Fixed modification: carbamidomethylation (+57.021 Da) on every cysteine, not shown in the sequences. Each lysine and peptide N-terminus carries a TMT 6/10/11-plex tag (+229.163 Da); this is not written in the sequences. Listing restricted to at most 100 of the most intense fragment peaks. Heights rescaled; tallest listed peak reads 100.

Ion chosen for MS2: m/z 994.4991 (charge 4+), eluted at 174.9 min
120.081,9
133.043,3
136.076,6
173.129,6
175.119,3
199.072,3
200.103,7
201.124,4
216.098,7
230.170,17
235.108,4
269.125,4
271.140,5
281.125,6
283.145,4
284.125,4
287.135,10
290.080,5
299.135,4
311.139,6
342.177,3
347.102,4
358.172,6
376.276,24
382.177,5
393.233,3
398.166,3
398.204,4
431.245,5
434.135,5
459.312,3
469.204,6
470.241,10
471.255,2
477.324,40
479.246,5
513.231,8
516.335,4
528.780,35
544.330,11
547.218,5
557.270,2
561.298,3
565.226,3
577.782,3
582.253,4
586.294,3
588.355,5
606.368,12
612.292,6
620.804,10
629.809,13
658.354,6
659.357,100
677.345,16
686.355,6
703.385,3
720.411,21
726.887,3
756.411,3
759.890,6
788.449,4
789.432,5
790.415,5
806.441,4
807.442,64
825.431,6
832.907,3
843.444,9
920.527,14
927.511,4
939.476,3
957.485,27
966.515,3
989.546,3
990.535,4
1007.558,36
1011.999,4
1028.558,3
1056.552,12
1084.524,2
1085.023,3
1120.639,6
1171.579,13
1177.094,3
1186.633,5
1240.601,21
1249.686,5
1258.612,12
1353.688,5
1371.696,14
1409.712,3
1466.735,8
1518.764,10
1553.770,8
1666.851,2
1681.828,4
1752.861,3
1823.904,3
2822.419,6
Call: SNLDPSNVDSLFYAAQASQALSGCEISISNETK
Confidence in the match: high, 99%
Other possibilities: n/a
Mods: only the fixed ones; Calculated monoisotopic mass: 3973.9621 Da; Intensity explained: 77%; Bond coverage: 27 of 32; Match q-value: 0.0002; Species: Homo sapiens; Neutral mass: 3973.967 Da; Order not shown by the fragments: S1-N2, Q16-A20
Matched peaks: b4 659.36, y5 807.44, y2 477.32, y7 1007.56, b7 957.49, y1 376.28, b10-H2O 1240.60, y4 720.41, intact tag 230.17, b11 1371.70, y6 920.53, b9 1171.58, b10 1258.61, b8 1056.55, y3 606.37, b3 544.33, int QAS 287.14, b12 1518.76, imm F 120.08, b6 843.44, int PSNVD 513.23, y12 1553.77, y11 1466.74, int SQ 216.10, int AQ 200.10, y8 1120.64, int PSN-H2O 281.13, imm Y 136.08, b6-H2O 825.43, int SL-CO 173.13, int AQAS 358.17, int FY 311.14, b11-H2O 1353.69, y3-H2O 588.36, y5-NH3 790.42, int AAQ 271.14, int SGCE 434.14, y9 1249.69, int CE 290.08, b2 431.25, int FYA 382.18, y5-H2O 789.43, int PSN 299.14, int SL 201.12, int QAS-H2O 269.13, int FY-CO 283.15, b13 1681.83, y7-NH3 990.54, a3 516.34, int PSNV 398.20, int YA 235.11, int GCE 347.10, b5 756.41, y10 1409.71, b7-H2O 939.48, y2-H2O 459.31, a8 1028.56, int AAQA 342.18, y4-NH3 703.39, b14 1752.86, y7-H2O 989.55, imm C(cam) 133.04, b15 1823.90, y13 1666.85

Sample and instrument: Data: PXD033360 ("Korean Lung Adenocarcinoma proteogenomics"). Species: Homo sapiens. Conditions of this sample: material: lung tissue; clinical group: never-smoker lung adenocarcinoma without EGFR or ALK alteration; extract: tryptic peptides, high-pH reversed-phase fraction, global proteome; fraction: 16. Digested with trypsin. Setup: Q Exactive, HCD.